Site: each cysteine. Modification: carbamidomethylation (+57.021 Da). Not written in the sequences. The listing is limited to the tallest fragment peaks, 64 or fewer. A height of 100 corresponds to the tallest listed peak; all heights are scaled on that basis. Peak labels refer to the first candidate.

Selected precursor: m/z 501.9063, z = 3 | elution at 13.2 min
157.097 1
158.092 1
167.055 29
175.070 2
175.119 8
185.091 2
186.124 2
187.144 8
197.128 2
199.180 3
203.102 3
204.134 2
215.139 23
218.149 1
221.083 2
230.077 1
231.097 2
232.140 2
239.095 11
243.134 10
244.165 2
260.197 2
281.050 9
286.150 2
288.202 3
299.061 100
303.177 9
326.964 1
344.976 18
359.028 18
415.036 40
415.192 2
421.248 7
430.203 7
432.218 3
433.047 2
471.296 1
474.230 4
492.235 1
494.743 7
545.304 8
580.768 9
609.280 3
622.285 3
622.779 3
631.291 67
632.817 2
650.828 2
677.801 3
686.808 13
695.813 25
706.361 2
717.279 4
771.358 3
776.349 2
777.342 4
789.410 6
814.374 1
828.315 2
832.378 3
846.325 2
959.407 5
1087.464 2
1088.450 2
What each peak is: 175.119 [y1+ +R]; 303.177 [y2+ +Q]; 432.218 [y3+ +E]; 545.304 [y4+ +I]; 832.378 [y7+ +DGD]; 494.743 [y8++ +R]; 580.768 [y10++ +GD]; 631.291 [y11++ +T]; 695.813 [y12++ +E]; 243.134 [b2+ +LE]; 959.407 [b9+]; 158.092 [y1-NH3+]; 286.150 [y2-NH3+]; 415.192 [y3-NH3+]; 814.374 [y7-H2O+]; 622.285 [y11-H2O++]; 622.779 [y11-NH3++]; 686.808 [y12-H2O++]; 215.139 [a2+]; 430.203 [int TGDR]
Putative IDs:
#1 LETGDRDGDIEQR (99%)
Mods: none; Calculated monoisotopic mass: 1502.6961 Da; Precursor error: +0.6 ppm; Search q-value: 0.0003

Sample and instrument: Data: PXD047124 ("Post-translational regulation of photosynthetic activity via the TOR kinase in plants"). Source species: Nicotiana benthamiana. Digestion protease: trypsin. Mass spectrometer: Q Exactive. Fragmentation method: HCD.